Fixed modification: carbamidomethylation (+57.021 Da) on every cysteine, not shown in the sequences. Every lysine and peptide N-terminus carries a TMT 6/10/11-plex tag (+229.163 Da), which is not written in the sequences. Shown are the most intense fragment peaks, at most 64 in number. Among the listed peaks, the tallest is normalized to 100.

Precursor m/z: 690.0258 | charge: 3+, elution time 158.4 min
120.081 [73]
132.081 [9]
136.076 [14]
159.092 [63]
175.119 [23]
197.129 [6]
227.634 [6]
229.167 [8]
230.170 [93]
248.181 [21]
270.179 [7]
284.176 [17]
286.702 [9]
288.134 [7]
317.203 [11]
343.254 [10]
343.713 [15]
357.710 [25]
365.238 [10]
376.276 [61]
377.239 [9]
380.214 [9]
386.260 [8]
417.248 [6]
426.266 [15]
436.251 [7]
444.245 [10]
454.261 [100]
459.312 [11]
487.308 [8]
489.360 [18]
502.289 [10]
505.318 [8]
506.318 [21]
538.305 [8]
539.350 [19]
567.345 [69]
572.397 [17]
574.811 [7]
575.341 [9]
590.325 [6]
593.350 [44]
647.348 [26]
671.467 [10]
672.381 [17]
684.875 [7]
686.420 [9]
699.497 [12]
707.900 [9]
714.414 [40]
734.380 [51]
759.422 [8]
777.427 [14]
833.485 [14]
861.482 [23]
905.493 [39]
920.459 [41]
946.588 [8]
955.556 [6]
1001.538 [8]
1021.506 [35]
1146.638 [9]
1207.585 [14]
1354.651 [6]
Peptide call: SHIFFWTWSGNSLTR - 99%
Modified residues: only the fixed ones | Calculated monoisotopic mass: 2067.0529 Da | Error: +1.3 ppm | Cleavages seen: 11 of 14 | Protein: Echinoderm microtubule-associated protein-like 4 (EML4, Q9HC35) | Location: 431-445 | Neutral mass: 2067.056 Da | Stretches of unproven order: N11-T14
Annotated peaks: 120.08 = imm. F, 159.09 = imm. W, 175.12 = y1, 227.63 = b2^2, 230.17 = intact tag, 284.18 = b3^2, 288.13 = int WT, 317.20 = b1, 357.71 = b4^2, 426.27 = a2, 436.25 = b2-H2O, 454.26 = b2, 539.35 = a3, 567.35 = b3, 574.81 = b7^2, 590.33 = y5, 647.35 = y6, 686.42 = a4, 714.41 = b4, 734.38 = y7, 833.49 = a5, 861.48 = b5, 920.46 = y8, 1021.51 = y9, 1207.59 = y10, 1354.65 = y11

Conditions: This sample is of Homo sapiens origin. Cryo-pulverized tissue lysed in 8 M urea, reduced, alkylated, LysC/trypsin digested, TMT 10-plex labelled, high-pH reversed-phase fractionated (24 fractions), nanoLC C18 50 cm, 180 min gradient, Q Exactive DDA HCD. Experimental condition: material: lung tissue; clinical group: never-smoker lung adenocarcinoma without EGFR or ALK alteration; extract: tryptic peptides, high-pH reversed-phase fraction, global proteome; fraction: 10. Peptides were generated by digestion with trypsin. Instrument and fragmentation method: Q Exactive, HCD.